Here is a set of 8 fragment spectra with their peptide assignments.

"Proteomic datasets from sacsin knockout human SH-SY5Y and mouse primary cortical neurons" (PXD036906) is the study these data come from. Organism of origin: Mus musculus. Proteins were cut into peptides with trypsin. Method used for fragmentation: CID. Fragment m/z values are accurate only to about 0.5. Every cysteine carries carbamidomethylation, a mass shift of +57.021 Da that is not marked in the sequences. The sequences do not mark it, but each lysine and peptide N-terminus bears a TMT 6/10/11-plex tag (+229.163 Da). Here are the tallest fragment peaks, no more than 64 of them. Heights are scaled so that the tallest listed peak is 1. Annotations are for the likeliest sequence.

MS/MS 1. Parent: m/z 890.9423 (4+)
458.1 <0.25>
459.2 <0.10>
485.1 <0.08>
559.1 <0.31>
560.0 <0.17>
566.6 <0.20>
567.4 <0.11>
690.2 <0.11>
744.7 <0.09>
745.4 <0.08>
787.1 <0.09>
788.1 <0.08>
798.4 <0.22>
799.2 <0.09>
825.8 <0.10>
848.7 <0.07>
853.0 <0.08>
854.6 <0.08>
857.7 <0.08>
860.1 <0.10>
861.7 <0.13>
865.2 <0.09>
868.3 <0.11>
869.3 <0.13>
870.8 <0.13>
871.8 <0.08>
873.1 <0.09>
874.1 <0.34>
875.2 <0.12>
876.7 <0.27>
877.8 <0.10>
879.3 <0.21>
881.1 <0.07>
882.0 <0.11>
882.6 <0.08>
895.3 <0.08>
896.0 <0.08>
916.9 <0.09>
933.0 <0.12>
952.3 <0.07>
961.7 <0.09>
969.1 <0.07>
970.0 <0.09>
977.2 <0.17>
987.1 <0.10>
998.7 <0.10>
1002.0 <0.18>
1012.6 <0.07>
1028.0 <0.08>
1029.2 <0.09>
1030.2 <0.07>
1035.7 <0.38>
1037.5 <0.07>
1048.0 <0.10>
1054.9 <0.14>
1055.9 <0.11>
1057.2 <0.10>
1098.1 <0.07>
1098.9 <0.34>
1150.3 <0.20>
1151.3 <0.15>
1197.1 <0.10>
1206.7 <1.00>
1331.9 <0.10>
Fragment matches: b18 2+ (1098.9), y5 (559.1), y4 (458.1), b8 (1150.3), b8 iso1 (1151.3), b17 2+ (1054.9), b15 2+ (933.0), y6 (690.2), y4 iso1 (459.2), b16 2+ (998.7), y8 (860.1), b5 (787.1), y20-H2O 2+ (1028.0), y16 2+ (848.7)
Candidate sequences:
1. SPEDELSYPQLFTAGMLSGVFTTGIMTPGER (0.90)
Monoisotopic mass: 3559.7418 Da; Organism: Mus musculus

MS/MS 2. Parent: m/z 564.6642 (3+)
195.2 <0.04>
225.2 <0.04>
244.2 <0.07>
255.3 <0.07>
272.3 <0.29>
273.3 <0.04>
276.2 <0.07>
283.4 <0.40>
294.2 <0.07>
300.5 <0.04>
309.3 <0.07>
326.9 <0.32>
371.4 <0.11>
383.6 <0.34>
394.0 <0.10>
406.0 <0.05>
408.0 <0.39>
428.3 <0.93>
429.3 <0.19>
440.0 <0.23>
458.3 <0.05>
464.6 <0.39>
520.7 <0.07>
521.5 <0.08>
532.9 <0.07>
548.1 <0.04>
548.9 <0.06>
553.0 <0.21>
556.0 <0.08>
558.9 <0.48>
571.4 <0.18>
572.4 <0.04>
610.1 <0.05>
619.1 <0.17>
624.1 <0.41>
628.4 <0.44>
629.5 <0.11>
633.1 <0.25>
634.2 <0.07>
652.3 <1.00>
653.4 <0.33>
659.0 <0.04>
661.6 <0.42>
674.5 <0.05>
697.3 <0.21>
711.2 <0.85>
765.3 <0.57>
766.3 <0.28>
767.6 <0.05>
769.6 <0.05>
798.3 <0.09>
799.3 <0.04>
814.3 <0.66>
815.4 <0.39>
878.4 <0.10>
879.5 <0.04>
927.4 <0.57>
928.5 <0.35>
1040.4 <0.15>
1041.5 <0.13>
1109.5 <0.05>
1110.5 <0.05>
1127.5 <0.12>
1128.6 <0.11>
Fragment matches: y6 (652.3), y4 (428.3), b11 2+ (711.2), b5 (814.3), b6 (927.4), y7 (765.3), parent-H2O 3+ (558.9), b4 (628.4), b10 2+ (661.6), b6 2+ (464.6), b5 iso1 (815.4), b6 iso1 (928.5), y7 2+ (383.6), y6 iso1 (653.4), y6 2+ (326.9), y2 (272.3), y7 iso1 (766.3), b9 2+ (633.1), y8 2+ (440.0), y4 iso1 (429.3), b3 (571.4), b7 (1040.4), b8 (1127.5), b4 iso1 (629.5), y3 (371.4), b8 iso1 (1128.6), y8 (878.4), b7 2+ (520.7), y9 2+ (532.9), b2 (458.3), y12 2+ (674.5), y8 iso1 (879.5), y5-NH3 (548.1), b3 iso1 (572.4)
Candidate sequences:
1. DLLGWLLSHGVPR (0.99)
Monoisotopic mass: 1690.9722 Da; Organism: Mus musculus

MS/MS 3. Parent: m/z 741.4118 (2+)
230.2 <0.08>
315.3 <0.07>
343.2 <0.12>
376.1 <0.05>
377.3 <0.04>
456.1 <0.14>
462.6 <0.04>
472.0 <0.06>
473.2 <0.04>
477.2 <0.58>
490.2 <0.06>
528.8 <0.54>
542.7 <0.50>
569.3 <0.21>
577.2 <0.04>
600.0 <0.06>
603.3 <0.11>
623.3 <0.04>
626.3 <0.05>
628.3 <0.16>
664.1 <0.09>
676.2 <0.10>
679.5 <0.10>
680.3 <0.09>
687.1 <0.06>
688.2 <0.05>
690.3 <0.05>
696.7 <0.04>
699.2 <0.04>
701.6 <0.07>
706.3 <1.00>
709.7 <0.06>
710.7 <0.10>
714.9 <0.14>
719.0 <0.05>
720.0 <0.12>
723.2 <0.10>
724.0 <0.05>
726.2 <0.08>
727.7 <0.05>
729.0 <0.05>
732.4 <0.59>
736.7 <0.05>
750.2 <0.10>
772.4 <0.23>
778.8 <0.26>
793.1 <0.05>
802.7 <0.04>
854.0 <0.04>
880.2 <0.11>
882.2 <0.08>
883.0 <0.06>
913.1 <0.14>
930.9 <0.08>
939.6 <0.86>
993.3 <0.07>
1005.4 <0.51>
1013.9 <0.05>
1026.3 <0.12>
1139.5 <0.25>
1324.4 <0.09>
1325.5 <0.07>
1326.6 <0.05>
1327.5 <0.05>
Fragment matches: y5 (477.2), b7 (1005.4), y11 (1139.5), b3 (569.3), b2 (456.1), y10 (1026.3), b1 (343.2), y7-NH3 (676.2), y8 (750.2)
Candidate sequences:
1. ILLYGTDGSGTR (0.90)
Monoisotopic mass: 1480.8088 Da; Organism: Mus musculus

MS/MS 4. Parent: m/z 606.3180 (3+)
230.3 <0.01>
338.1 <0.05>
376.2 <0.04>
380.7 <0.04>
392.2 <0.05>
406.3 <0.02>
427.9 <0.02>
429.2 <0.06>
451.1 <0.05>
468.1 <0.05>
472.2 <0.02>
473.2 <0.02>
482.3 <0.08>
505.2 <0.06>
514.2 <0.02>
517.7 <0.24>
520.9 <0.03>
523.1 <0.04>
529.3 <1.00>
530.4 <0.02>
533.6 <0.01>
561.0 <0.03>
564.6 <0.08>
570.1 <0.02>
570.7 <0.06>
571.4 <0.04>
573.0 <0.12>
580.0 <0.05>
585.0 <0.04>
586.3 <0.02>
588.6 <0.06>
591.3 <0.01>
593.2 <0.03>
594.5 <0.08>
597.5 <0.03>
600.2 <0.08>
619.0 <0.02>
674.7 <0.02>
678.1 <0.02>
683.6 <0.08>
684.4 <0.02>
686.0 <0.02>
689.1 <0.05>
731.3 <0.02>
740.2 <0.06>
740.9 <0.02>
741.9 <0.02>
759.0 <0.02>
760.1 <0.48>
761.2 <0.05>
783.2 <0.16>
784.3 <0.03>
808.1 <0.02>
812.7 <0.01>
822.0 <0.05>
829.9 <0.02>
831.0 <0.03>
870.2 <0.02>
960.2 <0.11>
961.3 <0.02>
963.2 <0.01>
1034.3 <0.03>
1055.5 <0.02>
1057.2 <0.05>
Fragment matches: y9 2+ (529.3), b6 (760.1), y8 (960.2), parent-H2O 3+ (600.2), b12 2+ (683.6), y10 2+ (564.6), b13 2+ (740.2), b7 2+ (429.2), b14 2+ (822.0), b6 iso1 (761.2), b5 (689.1), y2 (338.1), y3 (451.1), y8 iso1 (961.3), y5 (678.1), b10 2+ (570.1)
Candidate sequences:
1. ATDGDAPPNANILYR (0.99)
Monoisotopic mass: 1815.9318 Da; Organism: Mus musculus

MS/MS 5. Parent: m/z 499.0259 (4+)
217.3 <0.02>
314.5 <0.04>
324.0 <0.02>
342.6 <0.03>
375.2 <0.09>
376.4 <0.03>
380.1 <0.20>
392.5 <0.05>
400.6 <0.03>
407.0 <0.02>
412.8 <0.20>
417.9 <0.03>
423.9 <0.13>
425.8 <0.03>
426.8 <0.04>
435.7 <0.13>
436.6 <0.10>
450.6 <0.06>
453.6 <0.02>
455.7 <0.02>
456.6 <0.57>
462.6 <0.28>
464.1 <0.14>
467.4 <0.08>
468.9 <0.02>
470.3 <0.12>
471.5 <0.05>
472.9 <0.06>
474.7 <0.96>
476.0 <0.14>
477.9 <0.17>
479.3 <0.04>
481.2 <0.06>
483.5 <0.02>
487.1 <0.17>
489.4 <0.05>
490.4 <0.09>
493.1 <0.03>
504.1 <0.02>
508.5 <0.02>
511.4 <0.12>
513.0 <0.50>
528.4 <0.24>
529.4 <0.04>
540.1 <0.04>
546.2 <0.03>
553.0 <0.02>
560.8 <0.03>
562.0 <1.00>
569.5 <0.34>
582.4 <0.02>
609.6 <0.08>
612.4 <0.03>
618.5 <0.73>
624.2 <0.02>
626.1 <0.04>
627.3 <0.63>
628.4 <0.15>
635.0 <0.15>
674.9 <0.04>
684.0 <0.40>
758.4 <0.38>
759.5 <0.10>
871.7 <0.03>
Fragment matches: y7 2+ (562.0), parent-H3PO4 4+ (474.7), y8 2+ (618.5), b5 (627.3), y9 3+ or y10-H3PO4 3+ (456.6), y7-H3PO4 2+ or b9-H2O 2+ (513.0), y9 2+ (684.0), b6 (758.4), y8-H3PO4 2+ (569.5), b4 (528.4), y8 3+ (412.8), b8 2+ (487.1), b8-H2O 2+ (477.9), y9-H3PO4 2+ (635.0), y6 2+ (511.4), b6 iso1 (759.5), y7 3+ (375.2), y5-H3PO4 2+ (426.8), b4 iso1 (529.4), b7 (871.7)
Candidate sequences:
1. AVAGVMITAS(+79.97)HNRK (0.90)
2. AVAGVMIT(+79.97)ASHNRK (0.05)
Monoisotopic mass: 1992.0746 Da; Organism: Mus musculus

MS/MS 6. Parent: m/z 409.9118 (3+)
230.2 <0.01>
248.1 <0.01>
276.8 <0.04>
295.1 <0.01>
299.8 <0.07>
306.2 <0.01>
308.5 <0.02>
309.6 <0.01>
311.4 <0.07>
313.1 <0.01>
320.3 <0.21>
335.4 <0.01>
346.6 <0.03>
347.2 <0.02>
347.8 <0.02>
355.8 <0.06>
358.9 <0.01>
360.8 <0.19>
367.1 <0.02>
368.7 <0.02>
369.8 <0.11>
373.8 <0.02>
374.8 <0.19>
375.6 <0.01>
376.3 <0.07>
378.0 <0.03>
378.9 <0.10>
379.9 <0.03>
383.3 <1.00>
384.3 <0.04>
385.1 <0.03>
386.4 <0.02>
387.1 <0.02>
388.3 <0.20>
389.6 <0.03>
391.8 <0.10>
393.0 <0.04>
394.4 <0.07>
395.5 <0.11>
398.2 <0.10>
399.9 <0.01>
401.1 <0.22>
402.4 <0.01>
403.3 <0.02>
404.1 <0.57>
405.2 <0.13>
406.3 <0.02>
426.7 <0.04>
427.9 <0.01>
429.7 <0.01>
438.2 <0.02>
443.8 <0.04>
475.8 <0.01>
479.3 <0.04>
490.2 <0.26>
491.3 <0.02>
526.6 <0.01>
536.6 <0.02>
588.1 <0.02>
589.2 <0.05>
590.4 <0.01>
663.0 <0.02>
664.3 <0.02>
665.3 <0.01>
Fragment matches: parent-H2O 3+ (404.1), y2 (490.2), b4 2+ (320.3), b5-H2O 2+ (360.8), y5 2+ (395.5), b5 2+ (369.8), y1 (376.3), y3 (589.2), b6 2+ (426.7), y2 iso1 (491.3), y3 iso1 (590.4)
Candidate sequences:
1. AHNSVNK (0.90)
Monoisotopic mass: 1226.7137 Da; Organism: Mus musculus

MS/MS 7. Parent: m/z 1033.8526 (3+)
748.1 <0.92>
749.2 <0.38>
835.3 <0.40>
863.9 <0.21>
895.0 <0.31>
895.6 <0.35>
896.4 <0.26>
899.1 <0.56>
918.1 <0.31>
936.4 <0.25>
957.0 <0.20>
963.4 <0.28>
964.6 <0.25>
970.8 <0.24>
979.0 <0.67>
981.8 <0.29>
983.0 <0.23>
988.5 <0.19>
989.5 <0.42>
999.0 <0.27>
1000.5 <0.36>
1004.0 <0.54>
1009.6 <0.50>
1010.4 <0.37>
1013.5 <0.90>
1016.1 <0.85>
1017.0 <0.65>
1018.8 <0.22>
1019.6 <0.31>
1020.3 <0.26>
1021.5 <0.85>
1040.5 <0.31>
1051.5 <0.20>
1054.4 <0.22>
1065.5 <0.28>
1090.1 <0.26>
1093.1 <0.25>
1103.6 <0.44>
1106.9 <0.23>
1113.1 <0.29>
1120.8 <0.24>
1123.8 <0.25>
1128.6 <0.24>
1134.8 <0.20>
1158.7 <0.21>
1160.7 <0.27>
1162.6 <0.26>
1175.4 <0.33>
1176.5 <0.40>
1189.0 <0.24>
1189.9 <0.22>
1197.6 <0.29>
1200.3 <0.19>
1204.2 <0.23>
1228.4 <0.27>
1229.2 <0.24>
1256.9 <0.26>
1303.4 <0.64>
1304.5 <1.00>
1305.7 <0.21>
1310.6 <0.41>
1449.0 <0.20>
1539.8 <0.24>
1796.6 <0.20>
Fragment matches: y6 (748.1), b9 (1303.4), y14 2+ (899.1), b15 2+ (1009.6), b17 2+ (1176.5), y6 iso1 (749.2), b8 (1175.4), y7 (895.0), y15 2+ (963.4), y9 (1228.4), b14 2+ (936.4), y9 iso1 (1229.2), y14 (1796.6)
Candidate sequences:
1. IFTENIVEQPCPDVFWFPIFSER (0.90)
Monoisotopic mass: 3098.5415 Da; Organism: Mus musculus

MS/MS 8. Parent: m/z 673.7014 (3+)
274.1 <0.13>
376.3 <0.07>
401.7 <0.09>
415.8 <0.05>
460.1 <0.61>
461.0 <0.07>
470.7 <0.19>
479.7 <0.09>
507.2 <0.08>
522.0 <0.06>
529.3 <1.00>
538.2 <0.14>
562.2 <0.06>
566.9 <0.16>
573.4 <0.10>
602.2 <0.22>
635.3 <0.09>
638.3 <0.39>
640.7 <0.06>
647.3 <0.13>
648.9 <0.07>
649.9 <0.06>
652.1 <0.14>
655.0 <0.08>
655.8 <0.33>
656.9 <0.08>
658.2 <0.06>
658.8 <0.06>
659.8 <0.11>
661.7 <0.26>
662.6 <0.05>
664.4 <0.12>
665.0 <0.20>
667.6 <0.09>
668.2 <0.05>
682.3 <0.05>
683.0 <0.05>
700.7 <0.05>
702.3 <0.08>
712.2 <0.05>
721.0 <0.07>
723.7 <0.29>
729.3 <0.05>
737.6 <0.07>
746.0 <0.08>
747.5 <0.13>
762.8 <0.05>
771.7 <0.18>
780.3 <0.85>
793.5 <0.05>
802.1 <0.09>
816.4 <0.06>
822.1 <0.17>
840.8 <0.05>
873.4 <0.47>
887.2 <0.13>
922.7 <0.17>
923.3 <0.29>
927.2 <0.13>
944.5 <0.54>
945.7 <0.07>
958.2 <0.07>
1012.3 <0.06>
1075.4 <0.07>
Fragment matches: b8-H2O 2+ (529.3), b13 2+ (780.3), y3 (460.1), y8 (944.5), b14 2+ (873.4), b12 2+ (723.7), b15 2+ (923.3), b10 2+ (602.2), b9 2+ (566.9), b8 2+ (538.2), y2 (274.1), y7 (887.2), b11 2+ (659.8), y4 (573.4), y5 (702.3), y3 iso1 (461.0), b8 (1075.4), a3 (562.2), y6 (816.4)
Candidate sequences:
1. LSCVISSVGANEIWVR (0.99)
Monoisotopic mass: 2018.0822 Da; Organism: Mus musculus